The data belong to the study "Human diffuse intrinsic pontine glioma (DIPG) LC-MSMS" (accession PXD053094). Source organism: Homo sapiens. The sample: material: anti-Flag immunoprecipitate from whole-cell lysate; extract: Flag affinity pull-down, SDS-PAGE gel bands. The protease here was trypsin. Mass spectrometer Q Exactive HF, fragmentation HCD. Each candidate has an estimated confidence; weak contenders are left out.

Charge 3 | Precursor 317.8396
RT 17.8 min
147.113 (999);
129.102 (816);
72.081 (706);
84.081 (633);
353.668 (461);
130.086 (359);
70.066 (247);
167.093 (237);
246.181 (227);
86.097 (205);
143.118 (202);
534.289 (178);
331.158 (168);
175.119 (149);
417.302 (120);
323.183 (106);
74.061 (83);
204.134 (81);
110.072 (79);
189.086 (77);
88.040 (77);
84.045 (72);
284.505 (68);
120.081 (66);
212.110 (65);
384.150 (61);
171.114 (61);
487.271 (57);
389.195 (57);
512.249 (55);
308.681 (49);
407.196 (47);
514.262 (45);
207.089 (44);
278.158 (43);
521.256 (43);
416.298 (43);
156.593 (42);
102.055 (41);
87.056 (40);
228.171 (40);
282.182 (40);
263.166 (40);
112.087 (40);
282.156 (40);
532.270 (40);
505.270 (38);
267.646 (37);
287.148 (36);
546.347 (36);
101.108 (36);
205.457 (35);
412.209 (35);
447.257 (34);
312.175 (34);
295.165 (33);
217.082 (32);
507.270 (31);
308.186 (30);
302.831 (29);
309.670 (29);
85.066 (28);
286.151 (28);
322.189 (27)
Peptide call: [Carbamidomethyl]-HKPGGGDVK
Match probability: 0.30
Competing matches: H[Carbamidomethyl]KPGGGDVK (confidence 0.15); HK[Carbamidomethyl]PGGGDVK (confidence 0.05); something unlisted (confidence 0.50)
Neutral mass: 950.497 Da
Assignments under the best match:
mz,ion
70.066,immonium P
72.081,immonium V
74.061,y1++
84.081,immonium K-NH3
88.040,immonium D
101.108,immonium K
110.072,immonium H
129.102,y1-H2O
130.086,y1-NH3
147.113,y1
167.093,a1
228.171,y2-H2O
246.181,y2
267.646,b5++
287.148,b6-H2O++
323.183,b2
353.668,b7++
384.150,int. PGGGD
514.262,y6-H2O
532.270,y6
534.289,b5